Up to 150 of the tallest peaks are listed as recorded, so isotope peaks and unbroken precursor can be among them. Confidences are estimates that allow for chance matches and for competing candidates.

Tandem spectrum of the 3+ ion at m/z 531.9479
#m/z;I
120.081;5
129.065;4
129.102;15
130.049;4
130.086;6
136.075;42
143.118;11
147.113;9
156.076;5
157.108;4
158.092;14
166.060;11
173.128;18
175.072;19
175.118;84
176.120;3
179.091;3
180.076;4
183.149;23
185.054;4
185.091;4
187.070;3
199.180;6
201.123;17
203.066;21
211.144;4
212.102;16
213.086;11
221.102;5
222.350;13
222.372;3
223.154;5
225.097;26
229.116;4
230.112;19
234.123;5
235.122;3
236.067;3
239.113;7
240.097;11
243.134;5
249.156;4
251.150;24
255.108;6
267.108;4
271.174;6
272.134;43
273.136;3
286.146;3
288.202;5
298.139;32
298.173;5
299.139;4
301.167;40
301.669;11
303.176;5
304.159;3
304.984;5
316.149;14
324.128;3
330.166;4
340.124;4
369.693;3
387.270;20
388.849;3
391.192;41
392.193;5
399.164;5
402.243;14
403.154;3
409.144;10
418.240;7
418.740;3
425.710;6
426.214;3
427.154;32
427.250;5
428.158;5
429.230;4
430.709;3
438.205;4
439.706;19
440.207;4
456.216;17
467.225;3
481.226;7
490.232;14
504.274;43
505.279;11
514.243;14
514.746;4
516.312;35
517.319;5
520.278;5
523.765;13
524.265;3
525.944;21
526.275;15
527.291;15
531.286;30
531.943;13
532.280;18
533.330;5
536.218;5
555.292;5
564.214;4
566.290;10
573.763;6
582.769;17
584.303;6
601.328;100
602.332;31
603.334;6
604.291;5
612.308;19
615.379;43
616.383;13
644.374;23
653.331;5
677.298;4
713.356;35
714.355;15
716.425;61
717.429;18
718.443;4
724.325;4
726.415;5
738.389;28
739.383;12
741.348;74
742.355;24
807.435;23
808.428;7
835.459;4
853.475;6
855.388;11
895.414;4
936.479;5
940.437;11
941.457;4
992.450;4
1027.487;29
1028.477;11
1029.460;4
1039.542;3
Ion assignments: 175.118 y1, 288.202 y2, 387.270 y3, 516.312 y4, 615.379 y5, 716.425 y6, 427.250 y7++, 1039.542 y9, 520.278 y9++, 272.134 b2, 456.216 b4, 555.292 b5, 612.308 b6, 741.348 b7, 439.706 b8++, 490.232 b9++, 604.291 b11++, 157.108 y1-H2O, 158.092 y1-NH3, 271.174 y2-NH3, 418.240 y7-H2O++, 255.108 b2-NH3, 438.205 b4-H2O, 724.325 b7-NH3, 481.226 b9-H2O++, 527.291 a5, 713.356 a7, 525.944 precursor-H2O+++, 531.943 precursor+++, 324.128 internal GEH, 330.166 internal TVE, 429.230 internal TVEV, 467.225 internal EHTV, 176.120 y1 M+1, 273.136 b2 M+1, 418.740 y7-H2O++ M+1, 440.207 b8++ M+1, 517.319 y4 M+1, 526.275 precursor-H2O+++ M+1, 532.280 precursor+++ M+1, 616.383 y5 M+1, 714.355 a7 M+1, 717.429 y6 M+1, 742.355 b7 M+1
Putative peptide: RDPSVGEHTVEVLR (confident, 99%)
Chemical formula: C67H112N22O23
Theoretical neutral mass: 1592.8271 Da
Mass error: -3.3 ppm
Intensity explained: 38%
Backbone bonds with an ion: 11 of 13
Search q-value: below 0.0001
Protein match: Alpha-methylacyl-CoA racemase (Amacr, O09174)
Stretches of unproven order: R1-D2, P3-S4
Further peaks fit a co-eluting peptide: QEYLEVQR [z=2] - 303.176 y2, 402.243 y3, 531.286 y4, 644.374 y5, 807.435 y6, 936.479 y7

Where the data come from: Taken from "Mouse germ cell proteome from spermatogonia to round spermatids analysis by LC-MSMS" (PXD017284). Material from Mus musculus was analysed. Experimental condition: material: male germ cells; fraction: fraction 1. Proteolysis: trypsin. Precursors were fragmented using HCD; instrument: Q Exactive HF.